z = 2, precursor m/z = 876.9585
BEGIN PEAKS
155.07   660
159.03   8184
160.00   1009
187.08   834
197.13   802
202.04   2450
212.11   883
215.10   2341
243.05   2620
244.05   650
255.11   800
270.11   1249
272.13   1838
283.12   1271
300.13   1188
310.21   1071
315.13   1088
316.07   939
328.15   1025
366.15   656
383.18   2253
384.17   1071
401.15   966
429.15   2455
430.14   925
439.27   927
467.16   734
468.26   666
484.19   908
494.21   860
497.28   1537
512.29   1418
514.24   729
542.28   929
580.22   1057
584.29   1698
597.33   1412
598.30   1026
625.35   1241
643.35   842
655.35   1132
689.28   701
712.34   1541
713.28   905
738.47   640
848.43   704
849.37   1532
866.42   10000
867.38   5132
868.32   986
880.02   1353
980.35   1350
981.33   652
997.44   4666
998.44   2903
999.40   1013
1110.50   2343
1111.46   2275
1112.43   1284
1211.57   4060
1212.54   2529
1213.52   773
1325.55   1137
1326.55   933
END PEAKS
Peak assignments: [(155.07, "y1 +K[Label:13C(6)15N(2)]"), (270.11, "y2 +D"), (383.18, "y3 +L"), (497.28, "y4 +N"), (584.29, "y5 +S"), (655.35, "y6 +A"), (866.42, "y8 +PN"), (997.44, "y9 +M"), (1110.50, "y10 +L"), (1211.57, "y11 +T"), (243.05, "b2 +LE"), (429.15, "b3 +W"), (542.28, "b4 +L"), (643.35, "b5 +T"), (366.15, "y3-NH3"), (848.43, "y8-H2O"), (849.37, "y8-NH3"), (625.35, "b5-H2O"), (738.47, "b6-H2O"), (215.10, "a2"), (401.15, "a3"), (514.24, "a4"), (159.03, "immonium W"), (430.14, "b3 isotope"), (867.38, "y8 isotope"), (998.44, "y9 isotope"), (1212.54, "y11 isotope")]
Candidate: LEWLTLMPNASNLDK[Label:13C(6)15N(2)] 0.99
Calculated mass: 1751.9008 Da; Intensity explained: 61%; Backbone bonds with an ion: 12 of 14; Source protein: Extended synaptotagmin-2 (ESYT2, A0FGR8); Measured neutral mass: 1751.902 Da; Residues the ladder does not order: L1-E2, P8-N9

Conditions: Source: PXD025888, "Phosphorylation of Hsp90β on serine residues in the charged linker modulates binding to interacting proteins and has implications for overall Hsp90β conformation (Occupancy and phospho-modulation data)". Species sampled: Homo sapiens. Spectrometer: Orbitrap Fusion. MS2 resolution: low (0.5 m/z tolerance).